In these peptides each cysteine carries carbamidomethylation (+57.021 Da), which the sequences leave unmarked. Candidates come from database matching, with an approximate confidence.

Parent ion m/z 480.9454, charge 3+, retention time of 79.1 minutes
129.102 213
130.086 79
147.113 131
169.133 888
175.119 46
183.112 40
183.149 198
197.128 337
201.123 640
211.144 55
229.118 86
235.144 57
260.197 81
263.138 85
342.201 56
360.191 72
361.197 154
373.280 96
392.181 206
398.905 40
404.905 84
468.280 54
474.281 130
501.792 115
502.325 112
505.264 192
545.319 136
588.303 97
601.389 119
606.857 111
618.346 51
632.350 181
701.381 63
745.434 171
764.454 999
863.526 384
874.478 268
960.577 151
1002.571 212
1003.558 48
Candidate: DLPIKELSAIWR - confident
Calculated monoisotopic mass: 1439.8136 Da
Backbone bonds with an ion: 9 of 11
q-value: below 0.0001
Protein match: Uncharacterized protein (SMACR_04572, A0A8S9A1E0)
Position in protein: 160-171
Organism: Sordaria macrospora
Precursor neutral mass: 1439.814 Da
Order not shown by the fragments: D1-L2, P3-I4
Fragment assignments:
y1	175.12
y2	361.20
y3	474.28
y4	545.32
y5	632.35
y6	745.43
y7	874.48
y8	1002.57
y8++	501.79
y10++	606.86
y10+++	404.91
b2	229.12
a2	201.12
internal-PIKE	468.28

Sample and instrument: The specimen is from Sordaria macrospora. Experimental condition: strain: R19027 (wild type); genotype: wild type; genome: PRJNA391581; material: mycelium; time: 7 days; medium: BMM liquid medium; method: trypsin digestion, pH 8. Proteolytic enzyme: trypsin.